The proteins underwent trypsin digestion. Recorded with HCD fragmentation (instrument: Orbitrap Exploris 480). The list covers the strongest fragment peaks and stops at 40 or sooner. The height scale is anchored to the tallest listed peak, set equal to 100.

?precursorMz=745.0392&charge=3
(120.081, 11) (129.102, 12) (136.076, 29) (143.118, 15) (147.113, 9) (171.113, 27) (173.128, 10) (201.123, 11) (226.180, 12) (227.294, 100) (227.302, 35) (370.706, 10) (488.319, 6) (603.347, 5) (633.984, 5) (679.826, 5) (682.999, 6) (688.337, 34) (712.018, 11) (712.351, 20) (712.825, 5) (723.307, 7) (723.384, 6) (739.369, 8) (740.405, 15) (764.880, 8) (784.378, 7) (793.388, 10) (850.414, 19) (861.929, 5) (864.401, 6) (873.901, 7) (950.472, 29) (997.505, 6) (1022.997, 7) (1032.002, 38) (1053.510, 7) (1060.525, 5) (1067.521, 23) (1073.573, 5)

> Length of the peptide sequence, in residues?
Residues: 19.

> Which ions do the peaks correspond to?
147.113: y1 +K, 488.319: y4 +VNK, 603.347: y5 +D, 740.405: y6 +H, 370.706: y6^2, 764.880: y12^2, 793.388: y13^2 +G, 850.414: y14^2 +N, 950.472: y16^2 +SL, 633.984: y16^3, 1032.002: y17^2 +Y, 1067.521: y18^2 +A, 712.018: y18^3, 171.113: b2 +VA, 129.102: y1-H2O, 723.384: y6-NH3, 1022.997: y17-H2O^2, 688.337: b7-NH3, 864.401: b15-H2O^2, 143.118: a2, 739.369: precursor-NH3^3, 173.128: int(SL-CO), 201.123: int(SL), 120.081: imm. F, 136.076: imm. Y, 712.351: y18^3 13C

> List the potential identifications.
VAYSLNGHEFDFIHDVNKK, probability 99%